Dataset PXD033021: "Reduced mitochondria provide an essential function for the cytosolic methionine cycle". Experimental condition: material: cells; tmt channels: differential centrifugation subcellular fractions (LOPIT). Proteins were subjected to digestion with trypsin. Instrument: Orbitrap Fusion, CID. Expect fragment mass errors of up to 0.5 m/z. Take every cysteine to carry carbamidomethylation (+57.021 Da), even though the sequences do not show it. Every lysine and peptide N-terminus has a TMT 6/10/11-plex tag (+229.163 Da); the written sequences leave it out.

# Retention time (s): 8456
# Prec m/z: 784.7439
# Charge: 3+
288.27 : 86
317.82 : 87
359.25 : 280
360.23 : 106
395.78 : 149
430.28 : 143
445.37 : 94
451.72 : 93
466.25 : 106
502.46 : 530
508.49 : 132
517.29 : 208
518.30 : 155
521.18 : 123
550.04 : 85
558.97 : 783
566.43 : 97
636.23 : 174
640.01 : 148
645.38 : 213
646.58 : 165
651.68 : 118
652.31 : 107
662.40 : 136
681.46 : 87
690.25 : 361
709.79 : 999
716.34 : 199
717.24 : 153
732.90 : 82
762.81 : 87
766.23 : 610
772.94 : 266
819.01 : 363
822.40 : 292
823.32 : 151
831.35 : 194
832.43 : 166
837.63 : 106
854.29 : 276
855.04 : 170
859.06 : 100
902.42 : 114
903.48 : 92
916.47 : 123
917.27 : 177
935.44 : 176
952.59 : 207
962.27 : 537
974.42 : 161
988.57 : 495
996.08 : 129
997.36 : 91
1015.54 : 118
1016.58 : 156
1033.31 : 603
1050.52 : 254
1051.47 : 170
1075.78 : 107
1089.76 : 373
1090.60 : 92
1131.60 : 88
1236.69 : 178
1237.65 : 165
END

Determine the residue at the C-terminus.
Arginine, i.e. R.

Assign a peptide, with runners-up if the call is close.
VHPVQVNLWDIWDASGMR
Confidence: very high

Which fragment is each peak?
ion	m/z
y5	521.18
y6	636.23
y7	822.40
y8	935.44
y9	1050.52
y10	1236.69
b2	466.25
b4	662.40
b5 2+	395.78
b6 2+	445.37
b7 2+	502.46
b8 2+	558.97
b10 2+	709.79
b11 2+	766.23
b12 2+	859.06
b13 2+	916.47
b17 2+	1089.76
y7 M+1	823.32
y9 M+1	1051.47
y10 M+1	1237.65

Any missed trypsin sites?
None.

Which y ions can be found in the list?
y5, y6, y7, y8, y9 and y10.

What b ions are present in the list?
b2, b4, b5, b6, b7, b8, b10, b11, b12, b13 and b17.